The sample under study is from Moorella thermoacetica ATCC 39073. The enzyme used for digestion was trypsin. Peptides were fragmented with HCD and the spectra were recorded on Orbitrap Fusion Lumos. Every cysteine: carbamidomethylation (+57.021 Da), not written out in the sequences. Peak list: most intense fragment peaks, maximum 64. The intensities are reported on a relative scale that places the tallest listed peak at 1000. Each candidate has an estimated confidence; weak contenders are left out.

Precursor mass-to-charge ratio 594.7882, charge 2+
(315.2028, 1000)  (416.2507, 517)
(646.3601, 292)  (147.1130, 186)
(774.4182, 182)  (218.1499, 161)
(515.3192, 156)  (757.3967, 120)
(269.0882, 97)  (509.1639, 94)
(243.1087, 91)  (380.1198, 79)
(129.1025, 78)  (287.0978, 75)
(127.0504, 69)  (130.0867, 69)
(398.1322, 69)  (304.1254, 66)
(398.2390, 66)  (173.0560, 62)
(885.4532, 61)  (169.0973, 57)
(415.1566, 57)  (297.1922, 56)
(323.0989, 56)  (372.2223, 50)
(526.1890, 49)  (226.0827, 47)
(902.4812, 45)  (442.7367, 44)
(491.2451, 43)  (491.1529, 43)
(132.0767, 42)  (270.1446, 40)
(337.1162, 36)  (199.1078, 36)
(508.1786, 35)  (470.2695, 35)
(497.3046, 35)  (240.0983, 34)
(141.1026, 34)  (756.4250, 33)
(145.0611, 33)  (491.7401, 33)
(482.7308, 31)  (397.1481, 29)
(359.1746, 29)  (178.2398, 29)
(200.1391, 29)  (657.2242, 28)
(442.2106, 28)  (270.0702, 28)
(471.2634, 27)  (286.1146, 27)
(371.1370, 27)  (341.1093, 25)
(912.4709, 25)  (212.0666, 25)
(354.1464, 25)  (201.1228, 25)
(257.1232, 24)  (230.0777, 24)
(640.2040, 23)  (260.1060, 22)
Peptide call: GDNQQMVTPAK
Match confidence: 99%
Modifications: none
Formula: C48H81N15O18S
Monoisotopic mass: 1187.5605 Da
Intensity explained: 79%
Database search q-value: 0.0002
Residues whose order the peaks leave open: G1-D2
Identified fragments: y1-18 (129.1025) | y1-17 (130.0867) | int. PA-28 (141.1026) | a2 (145.0611) | y1 (147.1130) | int. PA (169.0973) | b2 (173.0560) | int. TP (199.1078) | y2-18 (200.1391) | y2-17 (201.1228) | y2 (218.1499) | int. DN (230.0777) | int. NQ (243.1087) | int. QQ (257.1232) | int. QM (260.1060) | b3-18 (269.0882) | b3-17 (270.0702) | int. TPA (270.1446) | b3 (287.0978) | y3-18 (297.1922) | y3 (315.2028) | int. QMV (359.1746) | b4-18 (397.1481) | b4-17 (398.1322) | y4-18 (398.2390) | b4 (415.1566) | y4 (416.2507) | y8-18(2+) (442.7367) | y5-18 (497.3046) | y5 (515.3192) | b5-17 (526.1890) | y6 (646.3601) | b6-17 (657.2242) | y7-17 (757.3967) | y7 (774.4182) | y8-17 (885.4532) | y8 (902.4812)